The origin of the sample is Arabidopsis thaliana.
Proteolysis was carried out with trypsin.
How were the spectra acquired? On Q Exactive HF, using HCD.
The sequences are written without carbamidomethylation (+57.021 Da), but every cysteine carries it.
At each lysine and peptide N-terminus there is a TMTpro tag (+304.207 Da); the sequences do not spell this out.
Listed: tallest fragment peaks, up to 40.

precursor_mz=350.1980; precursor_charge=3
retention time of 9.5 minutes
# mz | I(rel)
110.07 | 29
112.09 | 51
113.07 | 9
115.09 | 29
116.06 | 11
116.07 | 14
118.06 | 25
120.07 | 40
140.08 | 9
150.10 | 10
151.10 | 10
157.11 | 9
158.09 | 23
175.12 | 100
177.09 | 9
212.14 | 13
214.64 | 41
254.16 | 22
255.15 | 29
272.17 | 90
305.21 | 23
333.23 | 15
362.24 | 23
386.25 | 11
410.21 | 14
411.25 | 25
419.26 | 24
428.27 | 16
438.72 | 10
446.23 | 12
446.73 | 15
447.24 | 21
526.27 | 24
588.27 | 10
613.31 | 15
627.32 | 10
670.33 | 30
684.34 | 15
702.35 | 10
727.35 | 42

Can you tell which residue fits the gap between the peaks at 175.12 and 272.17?
The peaks are 97.05 apart, matching proline (P) with residue mass 97.05.

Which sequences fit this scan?
#1 GGSDRPR | 99%

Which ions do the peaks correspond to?
  175.12 y1
  272.17 y2
  112.09 imm. R-NH3
  214.64 y3++
  670.33 y6-NH3
  255.15 y2-NH3
  411.25 y3-NH3
  526.27 y4-NH3
  419.26 b2
  305.21 cleaved tag
  362.24 b1
  158.09 y1-NH3
  254.16 y2-H2O
  428.27 y3
  613.31 y5-NH3
  157.11 y1-H2O

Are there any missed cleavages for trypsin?
None present.

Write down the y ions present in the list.
y1, y2 and y3.